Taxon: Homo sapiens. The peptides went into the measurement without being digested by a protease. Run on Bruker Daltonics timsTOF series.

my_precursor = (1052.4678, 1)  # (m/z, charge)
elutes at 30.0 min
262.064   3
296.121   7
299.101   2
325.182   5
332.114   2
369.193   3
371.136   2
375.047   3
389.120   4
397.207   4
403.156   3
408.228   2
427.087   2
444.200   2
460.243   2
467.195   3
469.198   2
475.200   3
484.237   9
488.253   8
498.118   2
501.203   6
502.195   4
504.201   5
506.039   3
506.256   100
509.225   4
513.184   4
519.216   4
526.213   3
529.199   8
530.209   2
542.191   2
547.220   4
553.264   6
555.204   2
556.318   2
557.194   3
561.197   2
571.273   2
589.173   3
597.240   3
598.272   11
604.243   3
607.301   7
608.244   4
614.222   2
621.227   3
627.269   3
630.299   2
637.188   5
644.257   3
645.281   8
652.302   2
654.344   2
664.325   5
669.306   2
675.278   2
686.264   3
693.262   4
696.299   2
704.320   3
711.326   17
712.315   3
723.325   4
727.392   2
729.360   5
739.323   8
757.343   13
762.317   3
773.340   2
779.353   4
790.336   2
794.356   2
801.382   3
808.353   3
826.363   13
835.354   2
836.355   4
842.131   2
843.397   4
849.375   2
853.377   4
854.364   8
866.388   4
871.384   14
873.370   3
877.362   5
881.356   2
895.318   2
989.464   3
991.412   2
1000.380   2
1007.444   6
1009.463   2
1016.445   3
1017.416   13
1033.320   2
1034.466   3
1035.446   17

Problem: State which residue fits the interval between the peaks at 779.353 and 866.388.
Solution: Gap 87.035: serine (S), residue mass 87.032.

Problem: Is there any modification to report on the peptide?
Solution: No.

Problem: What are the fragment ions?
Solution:
y2+ 296.121
y4+ 506.256
y5+ 607.301
y6+ 664.325
y7+ 779.353
y8+ 866.388
b6+ 644.257
b7+ 757.343
b8+ 871.384
y4-H2O+ 488.253
y7-NH3+ 762.317
b5-H2O+ 529.199
b7-H2O+ 739.323
b8-H2O+ 853.377
b8-NH3+ 854.364
a7+ 729.360
a8+ 843.397
p-NH3+ 1035.446
int PLN 325.182
b5-H2O+ 13C 530.209

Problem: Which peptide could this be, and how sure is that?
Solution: WSDGTPLNY (prob. 99%)